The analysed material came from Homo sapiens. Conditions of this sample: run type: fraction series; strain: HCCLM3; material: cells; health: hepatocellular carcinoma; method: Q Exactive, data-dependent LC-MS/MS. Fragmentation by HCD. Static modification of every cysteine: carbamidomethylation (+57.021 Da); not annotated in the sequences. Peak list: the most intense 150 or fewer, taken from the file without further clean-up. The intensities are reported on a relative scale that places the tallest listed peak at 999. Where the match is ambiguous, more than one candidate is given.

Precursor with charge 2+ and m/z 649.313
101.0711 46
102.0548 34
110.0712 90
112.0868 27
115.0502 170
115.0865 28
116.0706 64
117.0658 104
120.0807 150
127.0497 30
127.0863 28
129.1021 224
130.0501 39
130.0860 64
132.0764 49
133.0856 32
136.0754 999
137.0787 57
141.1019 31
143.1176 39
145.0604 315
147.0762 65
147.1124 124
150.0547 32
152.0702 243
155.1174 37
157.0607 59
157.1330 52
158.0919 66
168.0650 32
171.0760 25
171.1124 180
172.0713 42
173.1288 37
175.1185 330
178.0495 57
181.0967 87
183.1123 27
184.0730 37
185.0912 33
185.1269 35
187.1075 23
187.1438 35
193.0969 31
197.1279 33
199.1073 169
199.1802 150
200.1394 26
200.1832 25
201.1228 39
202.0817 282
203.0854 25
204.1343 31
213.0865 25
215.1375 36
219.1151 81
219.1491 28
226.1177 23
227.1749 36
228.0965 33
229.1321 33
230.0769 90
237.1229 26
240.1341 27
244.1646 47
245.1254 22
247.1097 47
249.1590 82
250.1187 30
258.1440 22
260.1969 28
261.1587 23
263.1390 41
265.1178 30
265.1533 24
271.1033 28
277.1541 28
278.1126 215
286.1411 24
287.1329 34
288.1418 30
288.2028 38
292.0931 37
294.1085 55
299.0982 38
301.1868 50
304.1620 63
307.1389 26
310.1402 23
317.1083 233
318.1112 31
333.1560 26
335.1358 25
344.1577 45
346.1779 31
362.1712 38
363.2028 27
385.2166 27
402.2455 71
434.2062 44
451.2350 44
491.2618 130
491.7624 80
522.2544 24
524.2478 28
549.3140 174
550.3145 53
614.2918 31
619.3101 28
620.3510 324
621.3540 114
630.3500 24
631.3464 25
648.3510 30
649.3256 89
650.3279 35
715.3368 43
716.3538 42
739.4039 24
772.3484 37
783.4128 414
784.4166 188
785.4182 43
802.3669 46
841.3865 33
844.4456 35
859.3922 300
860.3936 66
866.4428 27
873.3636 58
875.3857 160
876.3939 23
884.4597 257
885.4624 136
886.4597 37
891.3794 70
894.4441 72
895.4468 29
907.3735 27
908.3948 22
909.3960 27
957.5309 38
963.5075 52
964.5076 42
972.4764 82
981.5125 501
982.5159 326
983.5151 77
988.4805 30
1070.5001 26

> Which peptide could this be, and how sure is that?
SGGDPTYAFNIR
How sure: 0.99

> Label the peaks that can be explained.
immonium Y = 136.0754, y8+ = 981.5125, y6+ = 783.4128, y1+ = 175.1185, y8+ isotope = 982.5159, y5+ = 620.3510, b2+ = 145.0604, b3+ = 202.0817, y7+ = 884.4597, b4+ = 317.1083, y6+ isotope = 784.4166, internal-PT-CO = 171.1124, y4+ = 549.3140, internal-GG = 115.0502, internal-PT = 199.1073, immonium F = 120.0807, y7+ isotope = 885.4624, y8++ = 491.2618, y5+ isotope = 621.3540, a2+ = 117.0658, internal-GGD = 230.0769, internal-PT-H2O = 181.0967, y8++ isotope = 491.7624, y8+ 2nd isotope = 983.5151, y3+ = 402.2455, y1-NH3+ = 158.0919, immonium Y isotope = 137.0787, y4+ isotope = 550.3145, y8-H2O+ = 963.5075, internal-PTY-H2O = 344.1577, y6+ 2nd isotope = 785.4182, y8-H2O+ isotope = 964.5076, internal-PTY = 362.1712, y2+ = 288.2028, b4-H2O+ = 299.0982, b3-H2O+ = 184.0730, y7+ 2nd isotope = 886.4597, internal-DP-CO = 185.0912, b4+ isotope = 318.1112, internal-TY = 265.1178, b2-H2O+ = 127.0497, y3-NH3+ = 385.2166, y7-H2O+ = 866.4428, immonium R-NH3 = 112.0868, internal-TY-CO = 237.1229, internal-AFN = 333.1560, internal-DP = 213.0865, b3+ isotope = 203.0854